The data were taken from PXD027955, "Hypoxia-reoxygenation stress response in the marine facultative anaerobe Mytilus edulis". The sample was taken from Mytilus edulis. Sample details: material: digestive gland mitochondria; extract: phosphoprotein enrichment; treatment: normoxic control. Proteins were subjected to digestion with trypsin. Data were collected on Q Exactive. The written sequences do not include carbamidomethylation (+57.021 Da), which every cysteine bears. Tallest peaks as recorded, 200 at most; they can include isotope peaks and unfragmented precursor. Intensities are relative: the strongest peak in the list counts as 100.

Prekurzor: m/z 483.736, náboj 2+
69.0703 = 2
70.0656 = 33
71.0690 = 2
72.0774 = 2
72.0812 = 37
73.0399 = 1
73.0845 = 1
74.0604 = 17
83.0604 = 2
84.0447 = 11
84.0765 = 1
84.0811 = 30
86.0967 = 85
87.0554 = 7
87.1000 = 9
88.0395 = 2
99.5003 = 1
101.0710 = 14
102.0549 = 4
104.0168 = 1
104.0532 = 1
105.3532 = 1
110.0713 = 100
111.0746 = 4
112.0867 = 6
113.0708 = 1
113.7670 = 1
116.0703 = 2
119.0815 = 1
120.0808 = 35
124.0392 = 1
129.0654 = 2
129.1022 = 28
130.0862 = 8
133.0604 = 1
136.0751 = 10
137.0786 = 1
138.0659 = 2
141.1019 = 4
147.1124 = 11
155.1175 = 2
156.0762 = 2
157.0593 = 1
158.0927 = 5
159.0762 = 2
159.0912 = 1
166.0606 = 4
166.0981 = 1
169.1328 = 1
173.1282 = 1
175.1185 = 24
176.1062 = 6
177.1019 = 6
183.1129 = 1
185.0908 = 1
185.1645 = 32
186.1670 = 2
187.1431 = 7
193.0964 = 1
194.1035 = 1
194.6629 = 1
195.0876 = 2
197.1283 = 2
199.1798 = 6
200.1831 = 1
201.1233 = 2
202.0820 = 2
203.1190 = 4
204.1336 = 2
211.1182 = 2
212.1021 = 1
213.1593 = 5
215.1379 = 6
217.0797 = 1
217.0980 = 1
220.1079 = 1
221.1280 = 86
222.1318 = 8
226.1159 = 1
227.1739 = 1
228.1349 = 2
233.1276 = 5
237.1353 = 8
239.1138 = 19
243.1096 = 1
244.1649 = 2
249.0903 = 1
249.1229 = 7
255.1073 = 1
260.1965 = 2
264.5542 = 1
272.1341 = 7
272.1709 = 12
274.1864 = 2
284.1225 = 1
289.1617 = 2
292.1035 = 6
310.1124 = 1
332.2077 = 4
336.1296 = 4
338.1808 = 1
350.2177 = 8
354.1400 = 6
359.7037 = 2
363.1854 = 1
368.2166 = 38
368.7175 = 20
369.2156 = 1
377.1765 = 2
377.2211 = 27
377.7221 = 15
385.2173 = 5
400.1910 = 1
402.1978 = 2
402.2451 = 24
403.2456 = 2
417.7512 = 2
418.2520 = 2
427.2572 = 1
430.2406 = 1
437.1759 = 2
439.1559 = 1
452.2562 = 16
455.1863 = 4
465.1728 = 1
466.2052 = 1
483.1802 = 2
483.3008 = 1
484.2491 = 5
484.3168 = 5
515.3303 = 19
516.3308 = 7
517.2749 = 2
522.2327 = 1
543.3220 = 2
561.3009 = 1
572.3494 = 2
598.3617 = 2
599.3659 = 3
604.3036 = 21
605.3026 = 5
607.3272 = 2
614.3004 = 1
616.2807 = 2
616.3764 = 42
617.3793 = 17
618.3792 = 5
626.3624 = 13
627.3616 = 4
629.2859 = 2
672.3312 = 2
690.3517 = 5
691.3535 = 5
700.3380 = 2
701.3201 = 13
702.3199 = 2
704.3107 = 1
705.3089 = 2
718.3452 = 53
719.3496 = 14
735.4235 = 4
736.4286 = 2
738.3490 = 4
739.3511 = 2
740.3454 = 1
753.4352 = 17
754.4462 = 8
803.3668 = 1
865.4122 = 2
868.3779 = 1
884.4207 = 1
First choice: TFNSDNIR
Confidence: high, 95%
Mods: none; Formula: C40H63N13O15; Share of listed intensity explained: 33%; Bond coverage: 6 of 7; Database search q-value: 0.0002; Precursor neutral mass: 965.457 Da; Order not fixed by the main ion series: N6-I7
Peaks accounted for: a1 at 74.0604, imm. L/I at 86.0967, imm. N at 87.0554, imm. L/I isotope at 87.1000, imm. D at 88.0395, imm. R-NH3 at 112.0867, imm. F at 120.0808, y1-NH3 at 158.0927, y1 at 175.1185, a2 at 221.1280, a2 isotope at 222.1318, b2 at 249.1229, y3-NH3 at 385.2173, y3 at 402.2451, y3 isotope at 403.2456, y4 at 517.2749, y5 at 604.3036, y5 isotope at 605.3026, y6-H2O at 700.3380, y6-NH3 at 701.3201, y6-NH3 isotope at 702.3199, y6 at 718.3452, y6 isotope at 719.3496, y7 at 865.4122
Probably co-isolated: LVHTLINR (2+), giving b2 at 213.1593, y2 at 289.1617, b3 at 350.2177, y4 at 515.3303, y5 at 616.3764, y6 at 753.4352